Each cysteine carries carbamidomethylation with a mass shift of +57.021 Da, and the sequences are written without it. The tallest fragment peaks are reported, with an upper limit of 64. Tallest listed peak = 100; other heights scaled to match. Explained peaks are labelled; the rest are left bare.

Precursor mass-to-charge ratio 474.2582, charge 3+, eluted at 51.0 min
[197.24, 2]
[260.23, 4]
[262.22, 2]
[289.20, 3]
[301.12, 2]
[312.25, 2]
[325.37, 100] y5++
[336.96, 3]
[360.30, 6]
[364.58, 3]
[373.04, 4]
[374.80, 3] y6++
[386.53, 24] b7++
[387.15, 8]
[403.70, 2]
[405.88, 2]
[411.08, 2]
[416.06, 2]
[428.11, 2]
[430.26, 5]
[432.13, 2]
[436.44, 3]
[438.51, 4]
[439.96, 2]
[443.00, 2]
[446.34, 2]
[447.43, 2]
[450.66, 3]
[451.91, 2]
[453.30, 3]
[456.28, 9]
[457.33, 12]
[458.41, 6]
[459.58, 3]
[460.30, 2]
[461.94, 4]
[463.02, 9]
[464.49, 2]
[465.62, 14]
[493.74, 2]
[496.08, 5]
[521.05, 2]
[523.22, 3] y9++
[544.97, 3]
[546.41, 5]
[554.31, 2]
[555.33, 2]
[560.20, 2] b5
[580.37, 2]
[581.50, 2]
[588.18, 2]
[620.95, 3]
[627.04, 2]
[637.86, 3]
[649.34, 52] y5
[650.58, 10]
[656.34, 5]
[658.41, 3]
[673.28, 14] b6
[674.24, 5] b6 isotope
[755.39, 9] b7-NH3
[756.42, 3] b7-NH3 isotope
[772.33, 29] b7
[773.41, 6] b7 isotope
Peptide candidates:
- NFNIALVPVDYR	high
Modifications: none | Molecular formula: C66H101N17O18 | Cleavages seen: 4 of 11 | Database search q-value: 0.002 | Order not shown by the fragments: N1-N3, I4-A5, P8-R12

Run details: Sample: Verticillium longisporum. Recorded for this sample: strain: Vl43; material: culture supernatant (exoproteome); medium: simulated xylem medium; time: 4 days in test medium after 4 days pre-culture. Protein cleavage by trypsin. Setup: LTQ Orbitrap Velos, CID. Fragment masses are of low resolution, good to about 0.5 m/z.